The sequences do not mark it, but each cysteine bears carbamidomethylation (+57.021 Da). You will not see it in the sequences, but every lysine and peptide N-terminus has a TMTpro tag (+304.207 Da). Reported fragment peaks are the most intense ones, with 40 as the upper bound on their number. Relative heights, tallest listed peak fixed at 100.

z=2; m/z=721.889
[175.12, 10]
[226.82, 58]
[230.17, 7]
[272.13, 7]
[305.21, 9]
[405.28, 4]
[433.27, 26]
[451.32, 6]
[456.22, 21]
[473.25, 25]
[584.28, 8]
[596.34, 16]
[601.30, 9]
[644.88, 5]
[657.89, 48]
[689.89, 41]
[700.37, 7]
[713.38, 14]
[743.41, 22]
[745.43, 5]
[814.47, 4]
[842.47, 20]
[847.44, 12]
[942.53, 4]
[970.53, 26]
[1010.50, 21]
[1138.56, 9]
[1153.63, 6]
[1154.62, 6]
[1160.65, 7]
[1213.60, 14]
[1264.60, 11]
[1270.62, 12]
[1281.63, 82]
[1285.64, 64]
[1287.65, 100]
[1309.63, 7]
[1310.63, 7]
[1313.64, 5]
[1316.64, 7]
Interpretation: QYFVQPSNR (99%)
Monoisotopic mass: 1441.7639 Da
Share of listed intensity explained: 34%
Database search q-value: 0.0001
Ions assigned:
| m/z | ion |
|---|---|
| 175.12 | y1 |
| 473.25 | y4 |
| 601.30 | y5 |
| 700.37 | y6 |
| 847.44 | y7 |
| 1010.50 | y8 |
| 433.27 | b1 |
| 596.34 | b2 |
| 743.41 | b3 |
| 842.47 | b4 |
| 970.53 | b5 |
| 1154.62 | b7 |
| 272.13 | y2-NH3 |
| 456.22 | y4-NH3 |
| 584.28 | y5-NH3 |
| 405.28 | a1 |
| 942.53 | a5 |
| 713.38 | parent-NH3++ |
| 305.21 | tag ion |

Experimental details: Protease: trypsin. MS used: Orbitrap Fusion Lumos.